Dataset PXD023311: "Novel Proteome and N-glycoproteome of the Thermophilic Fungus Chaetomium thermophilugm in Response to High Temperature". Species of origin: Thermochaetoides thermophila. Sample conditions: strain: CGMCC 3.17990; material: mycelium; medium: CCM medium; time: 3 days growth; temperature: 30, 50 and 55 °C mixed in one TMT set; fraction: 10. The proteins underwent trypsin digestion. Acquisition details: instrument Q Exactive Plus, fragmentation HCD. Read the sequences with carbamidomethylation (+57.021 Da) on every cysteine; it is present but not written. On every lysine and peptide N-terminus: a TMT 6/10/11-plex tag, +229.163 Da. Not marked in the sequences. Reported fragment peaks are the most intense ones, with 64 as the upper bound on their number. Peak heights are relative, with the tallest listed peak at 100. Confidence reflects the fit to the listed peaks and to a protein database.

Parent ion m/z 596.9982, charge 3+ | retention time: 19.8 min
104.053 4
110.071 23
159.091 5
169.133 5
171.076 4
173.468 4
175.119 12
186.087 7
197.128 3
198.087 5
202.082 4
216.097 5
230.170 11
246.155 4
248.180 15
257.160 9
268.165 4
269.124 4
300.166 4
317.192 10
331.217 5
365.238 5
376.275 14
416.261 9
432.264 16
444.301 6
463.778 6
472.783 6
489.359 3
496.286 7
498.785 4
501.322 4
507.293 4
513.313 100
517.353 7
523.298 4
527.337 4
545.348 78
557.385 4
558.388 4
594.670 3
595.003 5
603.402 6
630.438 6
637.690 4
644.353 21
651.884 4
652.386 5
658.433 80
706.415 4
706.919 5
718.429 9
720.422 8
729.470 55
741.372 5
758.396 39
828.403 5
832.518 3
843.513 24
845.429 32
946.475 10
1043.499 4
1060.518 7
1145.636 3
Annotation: 104.053 = immonium M; 169.133 = PV-CO internal; 175.119 = y1; 186.087 = AN internal; 197.128 = PV internal; 198.087 = NT-H2O internal; 202.082 = SN internal; 216.097 = NT internal; 230.170 = tag ion; 246.155 = y2; 257.160 = y5++; 268.165 = PVA internal; 300.166 = y3-NH3; 317.192 = y3; 331.217 = b1; 416.261 = y4; 432.264 = b2; 496.286 = y5-NH3; 513.313 = y5; 517.353 = a3; 527.337 = b3-H2O; 545.348 = b3; 630.438 = a4; 644.353 = y6; 658.433 = b4; 729.470 = b5; 741.372 = y7-NH3; 758.396 = y7; 828.403 = y8-NH3; 843.513 = b6; 845.429 = y8; 946.475 = y9; 1043.499 = y10-NH3; 1060.518 = y10; 1145.636 = b9
Call: TTLIANTSNMPVAAR
Confidence: firm
Precursor mass error: -2.2 ppm | Matched intensity: 77% | Bonds covered: 14 of 14 | Species: Chaetomium thermophilum